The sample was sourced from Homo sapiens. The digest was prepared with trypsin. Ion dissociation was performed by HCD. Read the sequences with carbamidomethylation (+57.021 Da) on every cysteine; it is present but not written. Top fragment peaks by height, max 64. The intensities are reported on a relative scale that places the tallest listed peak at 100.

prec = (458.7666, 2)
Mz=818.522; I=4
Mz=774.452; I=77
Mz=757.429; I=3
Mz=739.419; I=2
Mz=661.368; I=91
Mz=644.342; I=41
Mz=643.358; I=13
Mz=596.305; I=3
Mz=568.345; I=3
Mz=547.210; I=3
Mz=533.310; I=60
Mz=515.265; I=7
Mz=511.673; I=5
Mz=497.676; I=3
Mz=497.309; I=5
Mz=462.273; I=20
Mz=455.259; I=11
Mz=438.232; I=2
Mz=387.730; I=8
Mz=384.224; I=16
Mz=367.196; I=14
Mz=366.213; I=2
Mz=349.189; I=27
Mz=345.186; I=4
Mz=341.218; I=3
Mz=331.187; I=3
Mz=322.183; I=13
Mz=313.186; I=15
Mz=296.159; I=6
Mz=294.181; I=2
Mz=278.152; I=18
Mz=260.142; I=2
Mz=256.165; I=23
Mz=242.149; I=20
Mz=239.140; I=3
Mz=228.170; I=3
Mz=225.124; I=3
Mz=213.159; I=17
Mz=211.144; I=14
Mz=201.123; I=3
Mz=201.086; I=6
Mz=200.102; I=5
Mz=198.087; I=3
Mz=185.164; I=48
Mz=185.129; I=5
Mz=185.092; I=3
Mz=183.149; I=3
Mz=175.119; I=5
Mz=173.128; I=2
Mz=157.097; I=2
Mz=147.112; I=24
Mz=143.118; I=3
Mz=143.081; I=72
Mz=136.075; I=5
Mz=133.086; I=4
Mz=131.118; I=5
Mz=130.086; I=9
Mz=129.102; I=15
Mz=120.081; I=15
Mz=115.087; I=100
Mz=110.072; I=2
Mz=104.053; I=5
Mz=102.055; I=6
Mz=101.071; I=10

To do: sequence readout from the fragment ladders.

The 2+ precursor ion, m/z 458.7666, has neutral mass 915.519 Da.

y series (read from the C-terminus; start 19.018, water plus a proton):
y1 147.112: +128.094 = K
y2 278.152: +131.040 = M
y3 349.189: +71.037 = A
y4 462.273: +113.084 = L/I
y5 533.310: +71.037 = A
y6 661.368: +128.058 = Q
y7 774.452: +113.084 = L/I
End of the y ladder to MH+: 142.07 = possibly A + A

In the b series, reading runs from the N-terminus and begins at a proton (1.007):
b? 143.081: +142.074 = possibly A + A
b? 256.165: +113.084 = L/I
b? 384.224: +128.059 = Q
b? 455.259: +71.035 = A
b? 568.345: +113.086 = L/I
Mass difference, last b ion to MH+ minus H2O: 330.17 = unidentified residues

Sequence with mass gaps: {142.074}LQALAMK. I and L are not distinguished.

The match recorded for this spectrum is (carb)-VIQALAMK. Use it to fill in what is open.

142.074: (carb)-V, 142.074 by calculation
Its calculated mass is 915.521 Da, and the precursor gives 915.519.

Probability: 0.99
Fragment assignments: y1 147.11, y2 278.15, y3 349.19, y4 462.27, y5 533.31, y6 661.37, y6++ 331.19, y7 774.45, y7++ 387.73, b1 143.08, b2 256.17, b3 384.22, b4 455.26, b5 568.35, y1-H2O 129.10, y1-NH3 130.09, y2-H2O 260.14, y6-NH3 644.34, y7-NH3 757.43, b3-H2O 366.21, b3-NH3 367.20, b4-NH3 438.23, a1 115.09, a2 228.17, internal AL 185.13, internal QA 200.10, internal IQ 242.15, internal IQA 313.19, imm(Q) 101.07, imm(M) 104.05